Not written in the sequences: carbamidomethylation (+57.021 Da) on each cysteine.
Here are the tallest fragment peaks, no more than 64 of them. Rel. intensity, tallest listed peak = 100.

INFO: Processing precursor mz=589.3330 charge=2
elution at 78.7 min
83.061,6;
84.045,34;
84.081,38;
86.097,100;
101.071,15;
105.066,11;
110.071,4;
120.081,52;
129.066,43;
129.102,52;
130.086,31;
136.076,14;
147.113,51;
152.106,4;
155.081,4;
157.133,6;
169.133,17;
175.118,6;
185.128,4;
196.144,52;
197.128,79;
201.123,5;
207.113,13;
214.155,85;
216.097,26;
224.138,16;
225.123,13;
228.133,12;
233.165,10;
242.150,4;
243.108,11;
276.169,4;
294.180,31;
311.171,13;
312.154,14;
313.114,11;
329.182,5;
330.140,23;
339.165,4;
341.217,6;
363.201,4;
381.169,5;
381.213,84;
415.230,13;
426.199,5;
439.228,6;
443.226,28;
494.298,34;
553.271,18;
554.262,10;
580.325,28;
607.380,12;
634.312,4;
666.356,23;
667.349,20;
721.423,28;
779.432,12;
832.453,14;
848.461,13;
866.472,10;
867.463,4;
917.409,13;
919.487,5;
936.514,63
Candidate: QISQNLISFK
ID confidence: 99%
Modifications: none; From protein: Uncharacterized protein (MEDL_54543, A0A8S3U979); Taxon: Mytilus edulis; Neutral mass: 1176.651 Da; Order taken from the database: Q1-I2
Assignments:
  84.045 imm(Q-NH3)
  84.081 imm(K-NH3)
  86.097 imm(L/I)
  101.071 a1
  120.081 imm(F)
  129.102 y1-H2O
  130.086 y1-NH3
  147.113 y1
  201.123 internal-IS
  214.155 a2
  216.097 internal-SQ
  224.138 b2-H2O
  225.123 b2-NH3
  228.133 internal-NL
  242.150 b2
  243.108 internal-QN
  276.169 y2-H2O
  294.180 y2
  311.171 b3-H2O
  312.154 b3-NH3
  329.182 b3
  330.140 internal-SQN
  341.217 internal-NLI
  363.201 y3-H2O
  381.213 y3
  439.228 b4-H2O
  443.226 internal-ISQN
  494.298 y4
  553.271 b5-H2O
  554.262 b5-NH3
  580.325 prec-H2O^2
  607.380 y5
  666.356 b6-H2O
  721.423 y6
  779.432 b7-H2O
  832.453 y7-NH3
  866.472 b8-H2O
  867.463 b8-NH3
  919.487 y8-NH3
  936.514 y8

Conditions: This sample is of Mytilus edulis origin. Experimental condition: material: digestive gland mitochondria; extract: phosphoprotein enrichment; treatment: hypoxia-reoxygenation (10 min anoxia, 15 min reoxygenation). The protease here was trypsin. Acquisition was done on Q Exactive.